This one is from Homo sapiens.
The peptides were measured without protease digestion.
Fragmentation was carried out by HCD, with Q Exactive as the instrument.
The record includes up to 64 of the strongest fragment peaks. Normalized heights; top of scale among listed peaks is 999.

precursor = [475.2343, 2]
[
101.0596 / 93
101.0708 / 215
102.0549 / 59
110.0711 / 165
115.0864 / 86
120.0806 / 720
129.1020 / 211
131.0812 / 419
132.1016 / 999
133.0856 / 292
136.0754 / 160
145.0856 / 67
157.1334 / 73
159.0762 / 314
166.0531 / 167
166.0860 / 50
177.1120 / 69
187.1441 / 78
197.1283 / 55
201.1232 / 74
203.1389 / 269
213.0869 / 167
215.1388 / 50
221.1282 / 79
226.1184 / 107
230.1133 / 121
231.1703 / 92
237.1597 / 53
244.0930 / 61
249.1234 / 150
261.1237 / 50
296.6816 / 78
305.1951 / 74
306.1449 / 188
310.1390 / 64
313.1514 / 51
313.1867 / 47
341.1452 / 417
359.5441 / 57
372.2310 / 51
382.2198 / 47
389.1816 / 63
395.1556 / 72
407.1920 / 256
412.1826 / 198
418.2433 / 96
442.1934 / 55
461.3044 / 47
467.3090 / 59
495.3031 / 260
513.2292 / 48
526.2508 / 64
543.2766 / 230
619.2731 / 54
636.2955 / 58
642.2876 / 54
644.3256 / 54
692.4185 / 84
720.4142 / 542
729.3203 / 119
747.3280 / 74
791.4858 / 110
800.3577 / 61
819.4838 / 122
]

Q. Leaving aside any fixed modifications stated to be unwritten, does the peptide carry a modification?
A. Modifications to report: none.

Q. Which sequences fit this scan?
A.
  SAFTPDQAL [99%]

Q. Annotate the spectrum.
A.
| m/z | ion |
|---|---|
| 132.10 | y1 |
| 203.14 | y2 |
| 543.28 | y5 |
| 644.33 | y6 |
| 159.08 | b2 |
| 306.14 | b3 |
| 407.19 | b4 |
| 619.27 | b6 |
| 747.33 | b7 |
| 313.19 | y3-H2O |
| 526.25 | y5-NH3 |
| 389.18 | b4-H2O |
| 729.32 | b7-H2O |
| 800.36 | b8-H2O |
| 131.08 | a2 |
| 213.09 | internal PD |
| 221.13 | internal FT-CO |
| 244.09 | internal DQ |
| 249.12 | internal FT |
| 341.15 | internal PDQ |
| 412.18 | internal PDQA |
| 442.19 | internal TPDQ |
| 101.07 | imm Q |
| 120.08 | imm F |

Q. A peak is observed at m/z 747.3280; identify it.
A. Ion b7 is the peak at m/z 747.3280: the first 7 residues (SAFTPDQ), charge 1+.

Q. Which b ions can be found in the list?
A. b2, b3, b4, b6 and b7.

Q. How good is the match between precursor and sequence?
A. Error -1.3 ppm vs. calculated m/z 475.2349.

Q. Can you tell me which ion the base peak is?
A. Peak at m/z 132.1016, assigned y1: the last residue (L), charge 1+.